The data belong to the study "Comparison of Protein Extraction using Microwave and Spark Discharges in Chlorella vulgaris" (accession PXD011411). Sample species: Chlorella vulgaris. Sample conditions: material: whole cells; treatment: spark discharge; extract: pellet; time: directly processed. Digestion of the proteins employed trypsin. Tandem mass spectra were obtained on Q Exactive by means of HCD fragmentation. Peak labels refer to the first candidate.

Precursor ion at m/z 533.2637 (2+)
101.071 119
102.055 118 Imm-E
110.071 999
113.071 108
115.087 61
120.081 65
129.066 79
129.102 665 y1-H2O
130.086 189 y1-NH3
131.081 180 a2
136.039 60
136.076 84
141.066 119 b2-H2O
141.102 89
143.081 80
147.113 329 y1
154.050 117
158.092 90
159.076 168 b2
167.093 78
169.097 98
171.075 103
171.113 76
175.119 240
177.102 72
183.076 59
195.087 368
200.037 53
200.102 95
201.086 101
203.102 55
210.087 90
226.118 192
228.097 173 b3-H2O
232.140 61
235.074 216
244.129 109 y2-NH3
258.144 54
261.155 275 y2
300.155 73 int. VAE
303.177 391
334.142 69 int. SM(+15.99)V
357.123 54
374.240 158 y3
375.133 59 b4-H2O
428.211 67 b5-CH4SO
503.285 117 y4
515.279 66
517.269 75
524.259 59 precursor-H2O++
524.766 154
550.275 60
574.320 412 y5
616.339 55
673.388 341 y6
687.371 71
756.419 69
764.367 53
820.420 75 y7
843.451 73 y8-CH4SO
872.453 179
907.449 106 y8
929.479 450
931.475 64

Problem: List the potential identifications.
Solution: GTSM(+15.99)VAELNK [confident]

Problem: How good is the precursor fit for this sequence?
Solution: -4.1 ppm, based on a calculated m/z of 533.2659.

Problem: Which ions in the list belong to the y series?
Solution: y1, y2, y3, y4, y5, y6, y7 and y8.

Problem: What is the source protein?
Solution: Fructose-bisphosphate aldolase (D9Q98_002570, A0A9D4TTS5), residues 109 to 118.

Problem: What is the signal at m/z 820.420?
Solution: That's y7 at m/z 820.420, in other words the last 7 residues (MVAELNK), charge 1+.